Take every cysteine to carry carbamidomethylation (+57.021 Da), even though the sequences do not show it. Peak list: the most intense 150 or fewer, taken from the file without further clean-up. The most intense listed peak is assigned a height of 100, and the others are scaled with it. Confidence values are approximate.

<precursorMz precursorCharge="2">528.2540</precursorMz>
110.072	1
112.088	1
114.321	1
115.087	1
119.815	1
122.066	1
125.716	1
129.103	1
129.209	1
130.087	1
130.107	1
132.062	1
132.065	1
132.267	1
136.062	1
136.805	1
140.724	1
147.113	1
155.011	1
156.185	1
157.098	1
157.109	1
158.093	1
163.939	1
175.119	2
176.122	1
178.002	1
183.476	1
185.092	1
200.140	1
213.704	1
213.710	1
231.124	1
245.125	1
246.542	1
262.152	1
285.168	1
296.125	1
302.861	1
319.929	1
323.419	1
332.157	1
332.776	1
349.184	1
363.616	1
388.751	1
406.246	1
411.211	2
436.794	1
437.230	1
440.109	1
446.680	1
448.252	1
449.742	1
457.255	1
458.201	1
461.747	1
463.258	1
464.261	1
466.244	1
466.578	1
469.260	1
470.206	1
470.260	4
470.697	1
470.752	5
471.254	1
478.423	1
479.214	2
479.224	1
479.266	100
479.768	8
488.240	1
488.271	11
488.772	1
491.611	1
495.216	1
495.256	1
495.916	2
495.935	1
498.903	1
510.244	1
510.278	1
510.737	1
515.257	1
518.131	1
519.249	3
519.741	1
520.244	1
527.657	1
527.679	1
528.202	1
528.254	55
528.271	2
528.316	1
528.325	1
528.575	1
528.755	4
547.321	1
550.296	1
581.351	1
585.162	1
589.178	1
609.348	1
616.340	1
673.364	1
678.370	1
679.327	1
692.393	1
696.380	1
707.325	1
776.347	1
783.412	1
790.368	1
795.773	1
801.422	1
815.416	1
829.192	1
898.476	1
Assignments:
175.119: y1 +R
262.152: y2 +S
349.184: y3 +S
448.252: y4 +V
547.321: y5 +V
285.168: b2 +RQ
707.325: b6
157.109: y1-H2O
158.093: y1-NH3
245.125: y2-NH3
332.157: y3-NH3
616.340: y6-H3PO4
673.364: y7-H3PO4
801.422: y8-H3PO4
411.211: b4-H3PO4
510.278: b5-H3PO4
609.348: b6-H3PO4
696.380: b7-H3PO4
776.347: b7-H2O
783.412: b8-H3PO4
679.327: a6
479.266: parent-H3PO4++
519.249: parent-H2O++
519.741: parent-NH3++
528.254: parent++
112.088: immonium R-NH3
176.122: y1 iso1
479.768: parent-H3PO4++ iso1
520.244: parent-NH3++ iso1
Peptide matches:
- RQGS(ph)VVSSR 99%
Modified residues: phosphorylation on S4; Calculated monoisotopic mass: 1054.4921 Da; Backbone bonds with an ion: 6 of 8; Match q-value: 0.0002; Protein match: FERM domain-containing protein 8 (FRMD8, Q9BZ67); Neutral mass: 1054.493 Da; Order not shown by the fragments: R1-Q2, G3-S4

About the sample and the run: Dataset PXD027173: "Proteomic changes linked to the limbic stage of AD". The material is from Homo sapiens. The sample: material: brain tissue, entorhinal cortex; clinical group: Alzheimer's disease (Braak stage III-IV); extract: Fe(III)-IMAC phosphopeptide enrichment. Proteins were proteolysed with trypsin. The fragmentation method was HCD, and the measurements were made on Q Exactive HF.